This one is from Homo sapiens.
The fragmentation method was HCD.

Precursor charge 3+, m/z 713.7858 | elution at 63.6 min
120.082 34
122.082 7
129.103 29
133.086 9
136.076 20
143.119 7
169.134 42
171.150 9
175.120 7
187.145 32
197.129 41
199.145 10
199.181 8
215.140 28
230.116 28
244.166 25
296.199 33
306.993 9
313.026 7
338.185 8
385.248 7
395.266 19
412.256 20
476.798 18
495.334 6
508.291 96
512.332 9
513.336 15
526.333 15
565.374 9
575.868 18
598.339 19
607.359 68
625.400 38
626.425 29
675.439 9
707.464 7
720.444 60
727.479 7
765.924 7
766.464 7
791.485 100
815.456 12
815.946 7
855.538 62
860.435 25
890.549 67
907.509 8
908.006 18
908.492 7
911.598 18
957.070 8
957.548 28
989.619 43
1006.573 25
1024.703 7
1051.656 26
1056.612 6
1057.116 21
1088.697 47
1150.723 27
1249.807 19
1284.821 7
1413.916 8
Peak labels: y1 +R (175.120), y2 +Y (338.185), y4 +GL (508.291), y5 +V (607.359), y6 +I (720.444), y7 +A (791.485), y8 +V (890.549), y9 +V (989.619), y10 +V (1088.697), y12 +PV (1284.821), b5 (513.336), b6 +I (626.425), b7 +T (727.479), b8 +Q (855.538), b9 2+ +P (476.798), b10 +V (1051.656), b10 2+ (526.333), b11 +V (1150.723), b11 2+ (575.868), b12 +V (1249.807), b12 2+ (625.400), b3-H2O 2+ (169.134), b5-H2O (495.334), int VV-CO (171.150), int IT-CO (187.145), int PV (197.129), int VV (199.145), int IT (215.140), int TQ (230.116), int PVV (296.199), int ILSA (385.248), int PVVV (395.266), int PVVVVA (565.374), imm. Y (136.076)
Leading candidate: KILSAITQPVVVVAIVGLYR (firm)
Modifications: none; Calculated mass: 2138.3191 Da; Precursor error: +7.7 ppm; Observed mass: 2138.336 Da